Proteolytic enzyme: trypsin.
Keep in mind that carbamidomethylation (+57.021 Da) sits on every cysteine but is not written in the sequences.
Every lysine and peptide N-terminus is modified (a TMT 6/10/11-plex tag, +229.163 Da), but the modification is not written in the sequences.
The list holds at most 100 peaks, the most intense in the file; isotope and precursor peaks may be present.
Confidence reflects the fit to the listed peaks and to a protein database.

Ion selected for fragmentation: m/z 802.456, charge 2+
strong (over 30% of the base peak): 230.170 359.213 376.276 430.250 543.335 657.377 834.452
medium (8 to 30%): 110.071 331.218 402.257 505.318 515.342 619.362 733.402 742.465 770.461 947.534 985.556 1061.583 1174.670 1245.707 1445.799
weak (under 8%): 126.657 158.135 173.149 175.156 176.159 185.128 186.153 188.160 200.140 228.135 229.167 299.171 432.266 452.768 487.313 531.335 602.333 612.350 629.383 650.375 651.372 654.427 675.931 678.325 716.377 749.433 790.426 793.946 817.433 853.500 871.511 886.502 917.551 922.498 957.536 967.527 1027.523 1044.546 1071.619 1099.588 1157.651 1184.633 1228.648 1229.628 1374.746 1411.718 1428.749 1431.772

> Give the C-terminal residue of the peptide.
Lysine, symbol K.

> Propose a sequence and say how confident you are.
{"EAINITNNEK": "firm, 99%"}

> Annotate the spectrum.
185.128: int(AI)
200.140: int(IN-CO)
228.135: int(IN)
230.170: intact tag
299.171: int(AIN)
331.218: a1
359.213: b1
376.276: y1
402.257: a2
430.250: b2
487.313: y2-H2O
505.318: y2
515.342: a3
543.335: b3
602.333: y3-NH3
619.362: y3
629.383: a4
657.377: b4
716.377: y4-NH3
733.402: y4
742.465: a5
770.461: b5
793.946: precursor-NH3^2+
817.433: y5-NH3
834.452: y5
853.500: b6-H2O
871.511: b6
947.534: y6
985.556: b7
1044.546: y7-NH3
1061.583: y7
1099.588: b8
1157.651: y8-NH3
1174.670: y8
1228.648: b9
1245.707: y9